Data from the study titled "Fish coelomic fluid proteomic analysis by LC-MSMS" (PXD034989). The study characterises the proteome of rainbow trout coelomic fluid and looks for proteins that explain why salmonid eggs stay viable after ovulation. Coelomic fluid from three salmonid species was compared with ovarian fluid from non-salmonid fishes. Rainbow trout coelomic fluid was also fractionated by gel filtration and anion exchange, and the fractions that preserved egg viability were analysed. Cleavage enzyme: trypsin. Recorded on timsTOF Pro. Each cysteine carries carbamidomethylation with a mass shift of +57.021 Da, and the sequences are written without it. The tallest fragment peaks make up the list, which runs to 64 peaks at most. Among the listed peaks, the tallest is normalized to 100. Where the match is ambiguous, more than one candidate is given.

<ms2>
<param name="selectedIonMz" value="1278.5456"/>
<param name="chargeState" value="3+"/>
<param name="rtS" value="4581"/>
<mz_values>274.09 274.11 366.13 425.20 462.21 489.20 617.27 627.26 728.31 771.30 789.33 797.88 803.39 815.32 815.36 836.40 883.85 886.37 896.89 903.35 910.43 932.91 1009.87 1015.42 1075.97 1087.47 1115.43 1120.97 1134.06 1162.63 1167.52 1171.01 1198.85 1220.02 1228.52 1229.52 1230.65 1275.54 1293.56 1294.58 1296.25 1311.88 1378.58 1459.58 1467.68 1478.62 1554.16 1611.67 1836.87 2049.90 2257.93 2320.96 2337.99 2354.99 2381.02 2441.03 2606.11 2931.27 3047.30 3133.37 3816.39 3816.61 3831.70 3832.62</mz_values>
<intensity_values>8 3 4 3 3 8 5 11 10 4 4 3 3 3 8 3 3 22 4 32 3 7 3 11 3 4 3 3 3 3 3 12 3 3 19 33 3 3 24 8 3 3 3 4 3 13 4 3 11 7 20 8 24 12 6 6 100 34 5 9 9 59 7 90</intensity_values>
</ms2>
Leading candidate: WSSQQGNDPDLPEGDGTWANTVTFGSAEASTSDDYK
ID confidence: 0.90
Modified residues: none
Molecular formula: C163H233N43O65
Monoisotopic mass: 3832.6249 Da
Bonds covered: 16 of 35
Annotated peaks: {"y25": 2606.11, "y28": 2931.27, "b8": 903.35, "b22-H2O": 2337.99, "y8": 886.37, "b11": 1228.52, "y14": 1478.62, "y9": 1015.42, "y5": 627.26, "y6": 728.31, "b4": 489.20, "y19": 2049.90, "b5": 617.27, "y17++": 896.89, "b7-NH3": 771.30, "y7": 815.32, "y20++": 1075.97, "y3": 425.20, "b10": 1115.43, "b2": 274.11}